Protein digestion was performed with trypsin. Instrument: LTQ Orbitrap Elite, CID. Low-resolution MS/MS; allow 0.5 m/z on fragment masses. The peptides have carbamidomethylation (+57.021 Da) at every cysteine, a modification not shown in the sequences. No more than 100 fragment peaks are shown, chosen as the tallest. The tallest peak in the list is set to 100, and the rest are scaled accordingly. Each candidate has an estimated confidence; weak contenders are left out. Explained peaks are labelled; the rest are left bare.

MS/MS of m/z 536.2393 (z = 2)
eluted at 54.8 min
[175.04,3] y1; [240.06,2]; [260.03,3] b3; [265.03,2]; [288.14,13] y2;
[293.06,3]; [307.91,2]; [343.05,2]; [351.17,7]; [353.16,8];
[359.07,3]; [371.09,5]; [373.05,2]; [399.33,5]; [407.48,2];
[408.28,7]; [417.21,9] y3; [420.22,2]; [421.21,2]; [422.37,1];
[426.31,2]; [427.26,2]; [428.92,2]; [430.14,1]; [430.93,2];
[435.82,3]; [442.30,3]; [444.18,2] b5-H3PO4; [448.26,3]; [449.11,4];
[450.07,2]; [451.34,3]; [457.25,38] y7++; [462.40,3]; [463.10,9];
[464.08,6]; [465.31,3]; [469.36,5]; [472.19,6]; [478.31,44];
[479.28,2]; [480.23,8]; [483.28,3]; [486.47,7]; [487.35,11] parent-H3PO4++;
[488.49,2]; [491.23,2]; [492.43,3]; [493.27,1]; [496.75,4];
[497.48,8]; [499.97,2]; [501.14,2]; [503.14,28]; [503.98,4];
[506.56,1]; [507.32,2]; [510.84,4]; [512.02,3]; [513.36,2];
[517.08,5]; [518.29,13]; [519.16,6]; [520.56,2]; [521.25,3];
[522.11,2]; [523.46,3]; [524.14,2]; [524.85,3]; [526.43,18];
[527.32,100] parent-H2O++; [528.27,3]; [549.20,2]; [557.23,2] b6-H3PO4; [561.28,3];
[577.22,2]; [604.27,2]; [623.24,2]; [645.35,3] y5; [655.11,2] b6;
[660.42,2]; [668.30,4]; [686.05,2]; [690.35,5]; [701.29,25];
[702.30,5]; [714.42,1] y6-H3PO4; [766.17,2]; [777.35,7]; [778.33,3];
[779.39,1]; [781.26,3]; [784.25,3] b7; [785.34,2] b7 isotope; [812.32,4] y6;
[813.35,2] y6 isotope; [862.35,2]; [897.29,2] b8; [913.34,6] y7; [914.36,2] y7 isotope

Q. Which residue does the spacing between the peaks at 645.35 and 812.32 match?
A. Measured gap 166.97 versus residue mass 167.00: a match to serine (S) with phosphorylation.

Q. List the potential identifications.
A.
1. SATS[+79.9663]DLELR (near certain)

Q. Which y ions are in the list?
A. y1, y2, y3, y5, y6 and y7.

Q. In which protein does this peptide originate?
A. Striated muscle-specific serine/threonine-protein kinase (Speg, Q62407), residues 490 to 498.

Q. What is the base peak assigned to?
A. m/z 527.32 is identified as parent-H2O++, representing the whole peptide after loss of water.

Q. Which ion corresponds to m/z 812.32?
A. The peak at m/z 812.32 is assigned to y6, which represents the last 6 residues (SDLELR), charge 1+.